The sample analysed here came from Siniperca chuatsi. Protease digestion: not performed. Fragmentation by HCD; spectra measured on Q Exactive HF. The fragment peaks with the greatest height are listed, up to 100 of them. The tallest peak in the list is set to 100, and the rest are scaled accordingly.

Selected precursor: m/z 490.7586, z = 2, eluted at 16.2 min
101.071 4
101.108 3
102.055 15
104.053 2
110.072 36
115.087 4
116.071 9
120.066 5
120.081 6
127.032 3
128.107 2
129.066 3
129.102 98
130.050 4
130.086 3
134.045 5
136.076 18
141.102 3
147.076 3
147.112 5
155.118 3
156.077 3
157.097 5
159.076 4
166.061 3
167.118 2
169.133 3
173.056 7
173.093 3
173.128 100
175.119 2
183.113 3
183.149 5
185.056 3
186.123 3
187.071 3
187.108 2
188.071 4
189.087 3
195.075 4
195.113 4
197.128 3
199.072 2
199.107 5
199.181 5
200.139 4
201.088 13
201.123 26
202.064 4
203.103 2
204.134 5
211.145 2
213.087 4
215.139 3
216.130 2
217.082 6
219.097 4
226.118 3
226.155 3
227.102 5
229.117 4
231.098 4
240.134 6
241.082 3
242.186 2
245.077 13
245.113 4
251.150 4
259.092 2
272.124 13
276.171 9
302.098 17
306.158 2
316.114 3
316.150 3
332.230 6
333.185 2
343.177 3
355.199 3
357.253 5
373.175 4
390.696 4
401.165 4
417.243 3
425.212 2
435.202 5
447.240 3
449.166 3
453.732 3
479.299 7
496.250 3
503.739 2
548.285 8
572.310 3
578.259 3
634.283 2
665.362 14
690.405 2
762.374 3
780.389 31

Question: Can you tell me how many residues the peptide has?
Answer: 9 residues.

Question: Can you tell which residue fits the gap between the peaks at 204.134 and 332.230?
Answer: The difference is 128.096, which corresponds to lysine (K), residue mass 128.095.

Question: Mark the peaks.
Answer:
101.108 imm K
102.055 imm E
120.081 imm F
129.102 y1-H2O
130.086 y1-NH3
147.112 y1
173.128 a2
183.113 b2-H2O
186.123 y2-H2O
187.108 y2-NH3
201.123 b2
204.134 y2
302.098 int. DGE
316.150 b3
332.230 y3
333.185 y6++
373.175 b4
390.696 y7++
447.240 y8++
449.166 int. DGEF
479.299 y4
665.362 y6
762.374 y7-H2O
780.389 y7

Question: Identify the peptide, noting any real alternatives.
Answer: SLDGEFKGK, 0.99

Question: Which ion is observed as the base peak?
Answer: That's a2 at m/z 173.128, in other words the first 2 residues (SL), charge 1+, minus CO.

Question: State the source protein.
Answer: creatine kinase (C7ASM1), residues 164 to 172.

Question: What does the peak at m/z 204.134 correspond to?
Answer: At m/z 204.134: y2, corresponding to the last 2 residues (GK), charge 1+.